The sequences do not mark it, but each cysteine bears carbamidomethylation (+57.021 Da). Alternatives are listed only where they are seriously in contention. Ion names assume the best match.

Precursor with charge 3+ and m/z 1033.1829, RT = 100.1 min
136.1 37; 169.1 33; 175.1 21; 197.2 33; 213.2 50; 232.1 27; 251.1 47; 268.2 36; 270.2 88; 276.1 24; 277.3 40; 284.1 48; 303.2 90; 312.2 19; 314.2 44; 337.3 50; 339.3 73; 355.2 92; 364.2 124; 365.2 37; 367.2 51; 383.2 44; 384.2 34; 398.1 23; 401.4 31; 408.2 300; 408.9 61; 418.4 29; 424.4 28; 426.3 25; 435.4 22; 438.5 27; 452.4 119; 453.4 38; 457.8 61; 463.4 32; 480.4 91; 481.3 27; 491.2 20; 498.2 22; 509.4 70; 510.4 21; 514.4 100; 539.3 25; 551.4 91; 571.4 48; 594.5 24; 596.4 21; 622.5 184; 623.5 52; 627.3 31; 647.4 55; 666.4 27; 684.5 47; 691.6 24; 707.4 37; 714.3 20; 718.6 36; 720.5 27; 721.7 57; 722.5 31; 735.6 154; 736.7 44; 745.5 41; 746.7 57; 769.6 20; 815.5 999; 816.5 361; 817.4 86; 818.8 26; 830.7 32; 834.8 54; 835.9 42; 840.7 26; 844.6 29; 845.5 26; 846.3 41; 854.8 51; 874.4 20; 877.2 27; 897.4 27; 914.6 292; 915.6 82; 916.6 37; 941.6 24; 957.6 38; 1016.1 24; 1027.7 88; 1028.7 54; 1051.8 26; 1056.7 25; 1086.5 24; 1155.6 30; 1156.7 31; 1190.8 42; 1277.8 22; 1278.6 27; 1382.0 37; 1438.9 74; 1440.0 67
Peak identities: y3 303.2, y8 2+ 408.2, a5 452.4, b5 480.4, b5 isotope 481.3, y10 2+ 514.4, b6 551.4, b7 622.5, b7 isotope 623.5, y6 647.4, b8 735.6, b8 isotope 736.7, y8 815.5, y8 isotope 816.5, y16 2+ 830.7, y9 914.6, y9 isotope 915.6, y10 1027.7, y10 isotope 1028.7, y12 1277.8, b14 1438.9, b14 isotope 1440.0
Possible sequences: {"LGIPVAAIVDTNCNPDGISYIVPANDDAGR": "99%"}
Molecular formula: C133H213N37O46S
Bond coverage: 11 of 29
From protein: Small ribosomal subunit protein uS2 (rpsB, A9W4G3)
Organism: Methylorubrum extorquens
Precursor neutral mass: 3096.527 Da

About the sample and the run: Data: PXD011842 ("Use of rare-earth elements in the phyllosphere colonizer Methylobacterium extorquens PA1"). Sample from Methylorubrum extorquens PA1. Recorded for this sample: strain: PA1; material: bacterial cells. Digestion was done with trypsin. The fragmentation method was HCD, and the measurements were made on Orbitrap Fusion. Fragments were measured at unit resolution, so match them within 0.5 m/z.